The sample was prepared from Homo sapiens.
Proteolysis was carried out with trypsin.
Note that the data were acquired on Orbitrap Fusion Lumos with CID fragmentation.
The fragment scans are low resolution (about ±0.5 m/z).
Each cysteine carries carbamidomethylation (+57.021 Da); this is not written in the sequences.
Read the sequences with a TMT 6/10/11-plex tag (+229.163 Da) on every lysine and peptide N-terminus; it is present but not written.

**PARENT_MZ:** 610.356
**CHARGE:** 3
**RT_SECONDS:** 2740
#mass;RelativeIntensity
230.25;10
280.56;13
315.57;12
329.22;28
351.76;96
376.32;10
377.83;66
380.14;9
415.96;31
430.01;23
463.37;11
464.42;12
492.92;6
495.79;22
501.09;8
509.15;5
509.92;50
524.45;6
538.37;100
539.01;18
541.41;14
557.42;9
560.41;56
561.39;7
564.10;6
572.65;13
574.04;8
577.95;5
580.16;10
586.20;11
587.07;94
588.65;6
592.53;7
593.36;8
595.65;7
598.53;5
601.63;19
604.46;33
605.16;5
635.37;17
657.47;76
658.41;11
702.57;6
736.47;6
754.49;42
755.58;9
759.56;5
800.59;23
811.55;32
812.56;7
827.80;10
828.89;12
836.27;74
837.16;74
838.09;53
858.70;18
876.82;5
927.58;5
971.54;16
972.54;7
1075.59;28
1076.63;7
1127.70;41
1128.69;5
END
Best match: KDGVCGPPPSK
Confidence: 0.99
Modified residues: only the fixed ones
Calculated monoisotopic mass: 1828.0485 Da
Explained intensity: 63%
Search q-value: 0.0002
From protein: RNA cytosine C(5)-methyltransferase NSUN2 (NSUN2, Q08J23)
Taxon: Homo sapiens
Observed mass: 1828.046 Da
Peak labels:
- 376.32: y1
- 463.37: y2
- 560.41: y3
- 657.47: y4
- 329.22: y4(2+)
- 754.49: y5
- 377.83: y5(2+)
- 811.55: y6
- 971.54: y7
- 1127.70: y9
- 702.57: b2
- 351.76: b2(2+)
- 759.56: b3
- 858.70: b4
- 430.01: b4(2+)
- 509.92: b5(2+)
- 1075.59: b6
- 538.37: b6(2+)
- 587.07: b7(2+)
- 635.37: b8(2+)
- 736.47: y5-H2O
- 577.95: b7-H2O(2+)
- 604.46: precursor-H2O(3+)
- 561.39: y3 iso1
- 658.41: y4 iso1
- 755.58: y5 iso1
- 812.56: y6 iso1
- 972.54: y7 iso1
- 1076.63: b6 iso1
- 1128.69: y9 iso1